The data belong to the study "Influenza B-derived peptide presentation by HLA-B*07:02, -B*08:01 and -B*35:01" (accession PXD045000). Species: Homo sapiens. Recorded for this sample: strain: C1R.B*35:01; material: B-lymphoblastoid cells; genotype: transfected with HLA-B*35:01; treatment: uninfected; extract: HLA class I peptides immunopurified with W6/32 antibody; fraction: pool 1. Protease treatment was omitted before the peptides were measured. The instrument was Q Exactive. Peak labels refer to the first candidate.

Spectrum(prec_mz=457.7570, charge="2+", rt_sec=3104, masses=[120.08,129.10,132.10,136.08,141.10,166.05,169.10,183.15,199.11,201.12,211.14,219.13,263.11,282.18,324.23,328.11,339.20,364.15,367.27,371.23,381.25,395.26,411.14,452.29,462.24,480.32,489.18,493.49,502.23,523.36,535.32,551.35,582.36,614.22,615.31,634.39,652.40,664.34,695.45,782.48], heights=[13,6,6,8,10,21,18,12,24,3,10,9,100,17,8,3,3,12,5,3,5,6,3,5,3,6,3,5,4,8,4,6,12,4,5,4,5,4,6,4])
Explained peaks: y(1) +M(+15.99) (166.05) | y(2) +P (263.11) | y(3) +T (364.15) | b(2) +AP (169.10) | b(3) +I (282.18) | b(4) +I (395.26) | b(5) +G (452.29) | b(6) +V (551.35) | b(7) +T (652.40) | y(2)-CH4SO (199.11) | y(5)-H2O (502.23) | y(6)-H2O (615.31) | b(7)-H2O (634.39) | a(2) (141.10) | a(4) (367.27) | a(6) (523.36) | int PI-CO (183.15) | int VT (201.12) | int PI (211.14) | int PII (324.23) | int IGVT (371.23) | int PIIG (381.25) | int PIIGV (480.32)
Proposed peptides:
1. APIIGVTPM(+15.99): 0.99
Modified residues: oxidation on M9; Calculated monoisotopic mass: 913.4943 Da; Share of listed intensity explained: 76%; Backbone bonds with an ion: 7 of 8; Species: Homo sapiens; Stretches of unproven order: A1-P2